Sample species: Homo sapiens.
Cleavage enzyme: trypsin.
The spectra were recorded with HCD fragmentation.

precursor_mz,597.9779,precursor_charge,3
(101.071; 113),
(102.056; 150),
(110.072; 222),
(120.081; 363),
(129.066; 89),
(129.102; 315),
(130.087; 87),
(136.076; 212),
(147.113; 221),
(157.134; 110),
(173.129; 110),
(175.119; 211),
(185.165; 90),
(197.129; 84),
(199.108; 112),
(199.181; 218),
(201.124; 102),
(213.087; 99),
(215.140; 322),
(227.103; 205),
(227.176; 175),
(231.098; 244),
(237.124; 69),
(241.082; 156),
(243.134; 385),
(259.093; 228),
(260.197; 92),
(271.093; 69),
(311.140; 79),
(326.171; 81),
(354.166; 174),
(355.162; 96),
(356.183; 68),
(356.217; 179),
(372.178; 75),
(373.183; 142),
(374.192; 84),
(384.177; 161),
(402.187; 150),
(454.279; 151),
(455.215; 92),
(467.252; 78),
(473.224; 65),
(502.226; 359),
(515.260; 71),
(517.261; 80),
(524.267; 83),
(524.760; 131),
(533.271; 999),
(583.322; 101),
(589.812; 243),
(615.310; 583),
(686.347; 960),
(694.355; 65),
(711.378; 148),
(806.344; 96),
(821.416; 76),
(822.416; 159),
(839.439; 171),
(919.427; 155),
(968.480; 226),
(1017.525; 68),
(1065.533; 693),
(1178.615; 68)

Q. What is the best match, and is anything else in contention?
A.
* EQ(+0.98)LLELPEQQEGHLK	99%

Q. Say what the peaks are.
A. y9++ = 533.271, y9 = 1065.533, internal-Q(+0.98)L = 243.134, internal-Q(+0.98)L-CO = 215.140, y1-H2O = 129.102, a2 = 231.098, y10++ = 589.812, b2 = 259.093, y8 = 968.480, immonium H = 110.072, y1 = 147.113, internal-LL-CO = 199.181, internal-PE = 227.103, internal-Q(+0.98)LL = 356.217, internal-LL = 227.176, b3-H2O = 354.166, y7 = 839.439, y7-NH3 = 822.416, b2-H2O = 241.082, y4 = 454.279, a1 = 102.056, y6 = 711.378, y9-NH3++ = 524.760, immonium Q = 101.071, internal-PE-CO = 199.108, y5 = 583.322, internal-PEQ = 355.162, y2 = 260.197, y1-NH3 = 130.087, y9-H2O++ = 524.267, b4-H2O = 467.252, b3 = 372.178, y10 = 1178.615, y6-NH3 = 694.355

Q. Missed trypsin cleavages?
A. None present.

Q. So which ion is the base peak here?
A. The ion observed at m/z 533.271 is y9++. It represents the last 9 residues (PEQQEGHLK), charge 2+.